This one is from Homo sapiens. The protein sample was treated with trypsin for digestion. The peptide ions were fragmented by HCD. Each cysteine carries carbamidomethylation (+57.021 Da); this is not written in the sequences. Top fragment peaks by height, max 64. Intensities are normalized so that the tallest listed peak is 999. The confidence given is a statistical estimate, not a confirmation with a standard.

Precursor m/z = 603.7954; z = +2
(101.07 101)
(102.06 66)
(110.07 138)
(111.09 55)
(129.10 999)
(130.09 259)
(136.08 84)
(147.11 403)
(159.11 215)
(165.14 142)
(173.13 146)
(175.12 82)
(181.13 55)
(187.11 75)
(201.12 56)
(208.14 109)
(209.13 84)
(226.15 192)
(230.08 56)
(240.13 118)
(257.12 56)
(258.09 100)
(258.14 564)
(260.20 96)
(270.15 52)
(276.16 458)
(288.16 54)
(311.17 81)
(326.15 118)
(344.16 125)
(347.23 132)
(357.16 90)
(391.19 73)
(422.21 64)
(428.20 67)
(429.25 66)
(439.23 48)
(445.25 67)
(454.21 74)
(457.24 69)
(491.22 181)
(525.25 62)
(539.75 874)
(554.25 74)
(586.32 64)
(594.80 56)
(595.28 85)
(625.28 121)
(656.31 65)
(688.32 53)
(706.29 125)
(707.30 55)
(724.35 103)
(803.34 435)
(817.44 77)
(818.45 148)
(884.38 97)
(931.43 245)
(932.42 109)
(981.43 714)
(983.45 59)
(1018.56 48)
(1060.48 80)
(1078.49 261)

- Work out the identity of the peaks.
  102.06 immonium E, 129.10 y1-H2O, 130.09 y1-NH3, 136.08 immonium Y, 147.11 y1, 208.14 b2-H2O, 209.13 b2-NH3, 226.15 b2, 258.09 internal-PC, 258.14 y2-H2O, 276.16 y2, 357.16 internal-PCV, 391.19 y3, 428.20 internal-PCVA, 454.21 internal-PPCV, 491.22 y8 2+, 539.75 y9 2+, 554.25 y4, 595.28 parent-NH3 2+, 625.28 y5, 706.29 internal-PCVAYD, 724.35 y6, 884.38 y7, 931.43 b8, 981.43 y8, 1060.48 b9, 1078.49 y9

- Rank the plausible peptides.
  KPPCVAYDEK - secure

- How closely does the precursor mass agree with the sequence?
  A theoretical m/z of 603.7948 puts the error at +1.0 ppm.